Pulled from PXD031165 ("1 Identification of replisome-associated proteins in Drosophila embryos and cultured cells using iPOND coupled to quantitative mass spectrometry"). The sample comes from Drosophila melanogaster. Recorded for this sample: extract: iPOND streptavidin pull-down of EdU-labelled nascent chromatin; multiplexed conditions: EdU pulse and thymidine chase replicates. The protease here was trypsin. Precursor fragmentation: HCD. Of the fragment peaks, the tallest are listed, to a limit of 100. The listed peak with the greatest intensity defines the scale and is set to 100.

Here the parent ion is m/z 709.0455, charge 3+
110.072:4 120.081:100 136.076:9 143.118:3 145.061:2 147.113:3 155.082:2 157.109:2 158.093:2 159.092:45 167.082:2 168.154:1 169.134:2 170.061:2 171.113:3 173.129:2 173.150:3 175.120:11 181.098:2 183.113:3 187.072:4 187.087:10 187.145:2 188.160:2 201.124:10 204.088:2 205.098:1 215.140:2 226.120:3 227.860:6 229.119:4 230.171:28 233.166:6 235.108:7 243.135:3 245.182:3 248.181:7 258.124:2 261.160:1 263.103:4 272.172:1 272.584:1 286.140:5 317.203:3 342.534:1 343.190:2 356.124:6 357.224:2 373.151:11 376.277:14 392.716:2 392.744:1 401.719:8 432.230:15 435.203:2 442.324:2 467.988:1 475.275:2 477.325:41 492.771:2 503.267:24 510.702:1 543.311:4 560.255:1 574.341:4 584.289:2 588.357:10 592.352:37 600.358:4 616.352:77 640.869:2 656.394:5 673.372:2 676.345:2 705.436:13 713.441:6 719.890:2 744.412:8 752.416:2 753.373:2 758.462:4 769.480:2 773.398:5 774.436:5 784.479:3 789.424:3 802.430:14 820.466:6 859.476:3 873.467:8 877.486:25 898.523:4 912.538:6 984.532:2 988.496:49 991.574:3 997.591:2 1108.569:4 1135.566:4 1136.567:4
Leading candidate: (+229.16)-SDALWADFLGDIDTK(+229.16) - 99%
PTMs: a TMT 6/10/11-plex tag on the N-terminus and a TMT 6/10/11-plex tag on K15
Molecular formula: C91[13C]8H151N19[15N]2O30
Calculated mass: 2124.1145 Da
Bond coverage: 14 of 14
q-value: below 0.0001
Protein match: Craniofacial development protein 1 (Yeti, Q8SXI2)
Position in protein: 86-100
Species: Drosophila melanogaster
Residues whose order the peaks leave open: none
Fragment matches: 120.081 = imm F; 143.118 = int LG-CO; 159.092 = imm W; 171.113 = int LG; 187.072 = int DA; 201.124 = int DI-CO; 229.119 = int DI; 230.171 = tag ion; 233.166 = int FL-CO; 235.108 = int DF-CO; 258.124 = int WA; 261.160 = int FL; 263.103 = int DF; 286.140 = int LGD; 317.203 = b1; 373.151 = int WAD; 376.277 = y1; 432.230 = b2; 475.275 = a3; 477.325 = y2; 503.267 = b3; 574.341 = y3-H2O; 588.357 = a4; 592.352 = y3; 616.352 = b4; 705.436 = y4; 774.436 = a5; 802.430 = b5; 820.466 = y5; 859.476 = y6-H2O; 873.467 = b6; 877.486 = y6; 988.496 = b7; 1135.566 = b8; 1136.567 = b8 isotope